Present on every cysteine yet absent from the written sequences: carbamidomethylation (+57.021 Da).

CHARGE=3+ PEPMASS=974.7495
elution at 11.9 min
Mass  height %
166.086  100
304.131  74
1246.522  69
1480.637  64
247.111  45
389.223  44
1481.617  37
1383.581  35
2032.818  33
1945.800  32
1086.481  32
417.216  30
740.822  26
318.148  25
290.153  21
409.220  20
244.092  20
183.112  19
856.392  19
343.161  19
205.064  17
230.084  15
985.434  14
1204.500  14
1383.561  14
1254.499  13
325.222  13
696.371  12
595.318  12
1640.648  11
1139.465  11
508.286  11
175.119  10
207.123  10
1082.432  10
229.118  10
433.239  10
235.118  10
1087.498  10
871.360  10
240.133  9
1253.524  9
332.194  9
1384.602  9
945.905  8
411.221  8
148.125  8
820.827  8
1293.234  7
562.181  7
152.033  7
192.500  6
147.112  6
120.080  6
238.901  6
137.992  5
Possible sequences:
1) VM[+15.9949]GIVENMSGFTCPHCTECTSVFSR 0.99
Modified residues: oxidation on M2 | Chemical formula: C120H188N34O41S5 | Calculated monoisotopic mass: 2921.2275 Da | Precursor mass error: -0.3 ppm | Cleavages seen: 20 of 24 | Residues the ladder does not order: V1-M2, V5-E6, G10-F11, F23-S24
Assigned peaks: 175.119 y1, 409.220 y3, 508.286 y4, 595.318 y5, 696.371 y6, 856.392 y7, 985.434 y8, 1086.481 y9, 1246.522 y10, 1383.581 y11, 1480.637 y12, 740.822 y12(2+), 1640.648 y13, 820.827 y13(2+), 871.360 y14(2+), 1945.800 y16, 2032.818 y17, 1082.432 y18(2+), 1139.465 y19(2+), 1253.524 y21(2+), 247.111 b2, 304.131 b3, 417.216 b4, 183.112 b2-64, 240.133 b3-64, 389.223 a4, 205.064 internal M[+15.9949]G, 207.123 internal PH-28, 229.118 internal VE, 235.118 internal PH, 244.092 internal EN, 318.148 internal M[+15.9949]GI, 343.161 internal VEN, 120.080 F immonium

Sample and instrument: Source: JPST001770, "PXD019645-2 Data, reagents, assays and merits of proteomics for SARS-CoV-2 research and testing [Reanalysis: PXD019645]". The sample was digested using trypsin. Tandem mass spectra were obtained on Orbitrap Fusion Lumos.